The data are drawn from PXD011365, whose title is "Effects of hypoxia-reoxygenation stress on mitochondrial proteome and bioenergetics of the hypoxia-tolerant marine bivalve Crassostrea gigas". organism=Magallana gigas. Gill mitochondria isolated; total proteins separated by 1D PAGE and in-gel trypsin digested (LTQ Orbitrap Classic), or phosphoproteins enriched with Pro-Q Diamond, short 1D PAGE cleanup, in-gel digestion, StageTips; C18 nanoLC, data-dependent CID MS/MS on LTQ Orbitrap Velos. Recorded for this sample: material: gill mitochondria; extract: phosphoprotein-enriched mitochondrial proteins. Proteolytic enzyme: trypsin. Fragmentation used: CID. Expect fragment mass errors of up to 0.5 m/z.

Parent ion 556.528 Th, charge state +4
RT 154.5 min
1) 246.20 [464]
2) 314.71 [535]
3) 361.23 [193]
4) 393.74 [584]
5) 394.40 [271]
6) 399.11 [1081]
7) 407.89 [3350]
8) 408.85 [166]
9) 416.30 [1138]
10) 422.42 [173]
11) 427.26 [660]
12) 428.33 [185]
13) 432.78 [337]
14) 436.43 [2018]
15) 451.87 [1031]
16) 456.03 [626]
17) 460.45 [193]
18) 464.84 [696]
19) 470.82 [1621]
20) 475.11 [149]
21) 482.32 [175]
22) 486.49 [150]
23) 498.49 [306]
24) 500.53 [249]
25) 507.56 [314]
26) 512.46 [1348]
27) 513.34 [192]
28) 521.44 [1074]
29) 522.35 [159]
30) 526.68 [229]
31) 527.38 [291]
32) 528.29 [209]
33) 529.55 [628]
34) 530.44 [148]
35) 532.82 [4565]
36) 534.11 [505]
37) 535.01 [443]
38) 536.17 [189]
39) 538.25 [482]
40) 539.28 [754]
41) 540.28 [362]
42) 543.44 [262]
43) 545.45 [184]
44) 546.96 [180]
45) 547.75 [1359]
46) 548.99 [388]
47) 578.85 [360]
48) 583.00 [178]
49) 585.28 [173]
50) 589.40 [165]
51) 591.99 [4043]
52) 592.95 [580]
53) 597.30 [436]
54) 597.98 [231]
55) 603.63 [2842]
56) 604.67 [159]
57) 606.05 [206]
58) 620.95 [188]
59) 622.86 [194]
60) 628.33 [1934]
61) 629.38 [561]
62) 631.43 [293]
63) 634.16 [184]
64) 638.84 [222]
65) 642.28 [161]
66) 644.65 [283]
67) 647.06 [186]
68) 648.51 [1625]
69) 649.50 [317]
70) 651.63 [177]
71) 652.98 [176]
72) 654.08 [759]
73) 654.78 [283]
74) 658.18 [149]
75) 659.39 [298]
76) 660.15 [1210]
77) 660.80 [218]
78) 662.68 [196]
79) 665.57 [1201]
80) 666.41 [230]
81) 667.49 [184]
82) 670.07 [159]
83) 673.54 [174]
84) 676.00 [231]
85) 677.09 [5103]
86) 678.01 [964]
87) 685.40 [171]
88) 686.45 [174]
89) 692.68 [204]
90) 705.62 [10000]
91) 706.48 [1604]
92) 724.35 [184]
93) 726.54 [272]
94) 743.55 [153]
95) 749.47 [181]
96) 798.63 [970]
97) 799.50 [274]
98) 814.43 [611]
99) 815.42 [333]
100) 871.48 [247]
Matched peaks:
m/z 246.20: y2 +VK
m/z 591.99: y10^2+
m/z 648.51: y11^2+ +L
m/z 677.09: y12^2+ +G
m/z 451.87: y12^3+
m/z 705.62: y13^2+ +G
m/z 470.82: y13^3+
m/z 798.63: y14^2+ +W
m/z 532.82: y14^3+
m/z 603.63: y16^3+ +PD
m/z 665.57: y18^3+ +GE
m/z 416.30: b4
m/z 628.33: b6 +PD
m/z 814.43: b7 +W
m/z 407.89: b7^2+
m/z 871.48: b8 +G
m/z 436.43: b8^2+
m/z 521.44: b10^2+ +GL
m/z 660.15: b18^3+
m/z 399.11: b4-17
m/z 512.46: b10-18^2+
m/z 629.38: b6 isotope
m/z 815.42: b7 isotope
Sequence: TKGEPDWGGLDDLLHDLDVK
Match confidence: 0.99
Calculated monoisotopic mass: 2222.0855 Da
Explained intensity: 66%
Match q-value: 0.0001
Observed mass: 2222.083 Da